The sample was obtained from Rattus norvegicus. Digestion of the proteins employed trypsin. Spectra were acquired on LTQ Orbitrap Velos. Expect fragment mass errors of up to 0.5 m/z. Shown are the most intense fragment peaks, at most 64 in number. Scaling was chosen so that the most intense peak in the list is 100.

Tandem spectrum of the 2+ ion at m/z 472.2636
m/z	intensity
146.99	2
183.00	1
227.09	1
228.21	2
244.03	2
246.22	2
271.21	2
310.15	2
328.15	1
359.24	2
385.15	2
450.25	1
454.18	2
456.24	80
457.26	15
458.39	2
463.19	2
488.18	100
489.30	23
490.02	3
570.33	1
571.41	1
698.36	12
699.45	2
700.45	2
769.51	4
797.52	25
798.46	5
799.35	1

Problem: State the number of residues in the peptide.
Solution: The peptide has 8 residues.

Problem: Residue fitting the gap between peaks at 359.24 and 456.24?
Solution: A residue mass of 97.05, that of proline (P), matches the observed gap of 97.00.

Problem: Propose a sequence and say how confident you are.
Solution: SREDPLVK
Chance of being right: 0.99

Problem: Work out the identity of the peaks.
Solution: 146.99 is y1; 244.03 is b2; 359.24 is y3; 456.24 is y4; 457.26 is y4 M+1; 488.18 is b4; 489.30 is b4 M+1; 698.36 is b6; 699.45 is b6 M+1; 700.45 is y6; 769.51 is a7; 797.52 is b7; 798.46 is b7 M+1